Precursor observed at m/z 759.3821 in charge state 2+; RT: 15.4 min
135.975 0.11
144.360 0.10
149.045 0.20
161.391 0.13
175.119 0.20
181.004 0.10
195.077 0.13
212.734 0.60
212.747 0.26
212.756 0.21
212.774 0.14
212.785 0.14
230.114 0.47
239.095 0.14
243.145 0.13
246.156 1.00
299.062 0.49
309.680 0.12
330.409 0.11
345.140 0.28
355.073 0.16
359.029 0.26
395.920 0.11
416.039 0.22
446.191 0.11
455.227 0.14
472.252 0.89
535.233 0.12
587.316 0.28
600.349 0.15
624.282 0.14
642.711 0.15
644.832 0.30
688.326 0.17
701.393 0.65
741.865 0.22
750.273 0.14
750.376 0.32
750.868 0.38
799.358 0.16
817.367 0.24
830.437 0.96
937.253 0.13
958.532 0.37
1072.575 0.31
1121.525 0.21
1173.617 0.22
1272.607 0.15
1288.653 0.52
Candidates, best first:
#1 TQDTNKETKPEAR: confident
Source protein: DNA polymerase delta subunit 3 (Pold3, Q9EQ28)
Position in protein: 202-214
Order not shown by the fragments: T1-Q2, P10-E11
Explained peaks: y1 = 175.119 | y2 = 246.156 | y4 = 472.252 | y5 = 600.349 | y6 = 701.393 | y7 = 830.437 | y8 = 958.532 | y9 = 1072.575 | y10 = 1173.617 | y10++ = 587.316 | y11 = 1288.653 | y11++ = 644.832 | b2 = 230.114 | b3 = 345.140 | b4 = 446.191 | b6 = 688.326 | b7 = 817.367 | b11 = 1272.607 | y4-NH3 = 455.227 | b7-H2O = 799.358 | prec-H2O++ = 750.376 | prec-NH3++ = 750.868 | internal-NK = 243.145

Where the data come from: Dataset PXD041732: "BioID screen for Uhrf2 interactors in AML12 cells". This sample is of Mus musculus origin. Enzyme used for proteolysis: trypsin. Data acquired on Q Exactive HF.